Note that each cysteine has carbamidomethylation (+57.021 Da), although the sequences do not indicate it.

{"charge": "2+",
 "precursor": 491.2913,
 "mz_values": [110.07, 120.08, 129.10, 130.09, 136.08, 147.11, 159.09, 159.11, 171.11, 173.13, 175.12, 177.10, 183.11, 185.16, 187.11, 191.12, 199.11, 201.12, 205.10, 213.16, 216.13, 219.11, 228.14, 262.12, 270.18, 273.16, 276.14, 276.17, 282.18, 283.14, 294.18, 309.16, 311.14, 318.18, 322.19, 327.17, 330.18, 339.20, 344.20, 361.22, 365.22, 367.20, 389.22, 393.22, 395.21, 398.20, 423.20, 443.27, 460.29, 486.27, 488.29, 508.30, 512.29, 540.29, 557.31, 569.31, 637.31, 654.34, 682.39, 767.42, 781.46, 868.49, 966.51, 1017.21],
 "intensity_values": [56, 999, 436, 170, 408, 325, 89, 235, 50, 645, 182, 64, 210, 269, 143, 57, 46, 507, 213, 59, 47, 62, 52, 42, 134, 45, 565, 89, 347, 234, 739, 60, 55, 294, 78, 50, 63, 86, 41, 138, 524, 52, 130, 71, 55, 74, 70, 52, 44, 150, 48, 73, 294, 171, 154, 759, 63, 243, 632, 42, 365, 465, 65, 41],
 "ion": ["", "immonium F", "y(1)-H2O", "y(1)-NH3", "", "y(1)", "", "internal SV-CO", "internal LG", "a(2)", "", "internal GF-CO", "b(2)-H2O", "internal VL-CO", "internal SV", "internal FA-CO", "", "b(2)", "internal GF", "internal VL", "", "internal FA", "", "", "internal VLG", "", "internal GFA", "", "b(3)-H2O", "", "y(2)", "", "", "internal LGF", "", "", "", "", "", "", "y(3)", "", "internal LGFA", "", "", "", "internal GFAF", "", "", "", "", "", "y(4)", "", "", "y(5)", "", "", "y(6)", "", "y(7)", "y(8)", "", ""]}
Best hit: ISVLGFAFK
Certainty: firm
PTMs: none
Elemental formula: C49H76N10O11
Calculated mass: 980.5695 Da
Precursor mass error: -1.5 ppm
Backbone bonds with an ion: 8 of 8
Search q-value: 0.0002
Source protein: UDP-glucose 6-dehydrogenase (NCU08228, Q7S3L5)
Order not shown by the fragments: none

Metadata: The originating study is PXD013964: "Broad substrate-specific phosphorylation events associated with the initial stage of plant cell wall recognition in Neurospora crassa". The sample originates from Neurospora crassa. Recorded for this sample: strain: FGSC 2489; genotype: wild type; medium: Vogel's salts, pre-grown on 2% sucrose; treatment: cellobiose; dose: 0.5%; time: 2 minute. Digestion of the proteins employed trypsin. Data acquired on Q Exactive.